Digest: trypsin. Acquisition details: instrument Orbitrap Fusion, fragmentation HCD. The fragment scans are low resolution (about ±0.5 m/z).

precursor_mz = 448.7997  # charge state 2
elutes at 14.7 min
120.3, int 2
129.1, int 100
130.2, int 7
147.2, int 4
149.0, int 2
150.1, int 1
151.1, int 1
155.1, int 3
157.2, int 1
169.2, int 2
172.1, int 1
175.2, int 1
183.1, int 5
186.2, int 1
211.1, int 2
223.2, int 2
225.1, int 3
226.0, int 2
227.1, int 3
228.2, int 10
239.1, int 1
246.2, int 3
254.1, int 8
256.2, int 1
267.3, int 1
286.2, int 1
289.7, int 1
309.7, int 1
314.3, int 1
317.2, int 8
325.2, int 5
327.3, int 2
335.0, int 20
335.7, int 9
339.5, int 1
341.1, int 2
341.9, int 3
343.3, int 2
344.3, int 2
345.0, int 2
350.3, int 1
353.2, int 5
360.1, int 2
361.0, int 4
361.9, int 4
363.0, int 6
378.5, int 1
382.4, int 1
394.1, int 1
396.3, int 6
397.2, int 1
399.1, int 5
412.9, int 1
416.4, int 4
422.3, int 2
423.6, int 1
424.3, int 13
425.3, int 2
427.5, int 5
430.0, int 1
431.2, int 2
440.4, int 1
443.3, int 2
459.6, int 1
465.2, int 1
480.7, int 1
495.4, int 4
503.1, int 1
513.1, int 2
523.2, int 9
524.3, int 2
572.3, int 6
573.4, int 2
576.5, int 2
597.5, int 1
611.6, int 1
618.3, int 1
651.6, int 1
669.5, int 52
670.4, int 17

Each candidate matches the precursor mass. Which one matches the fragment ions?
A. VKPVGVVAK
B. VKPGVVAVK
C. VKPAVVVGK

B, that is, VKPGVVAVK.

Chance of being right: 99%
What each peak is:
y1-H2O 129.1
y1 147.2
b2-NH3 211.1
b2 228.2
y2 246.2
y3 317.2
b3 325.2
y7^2 335.0
y4 416.4
y6 572.3
y6 13C 573.4
y7 669.5
y7 13C 670.4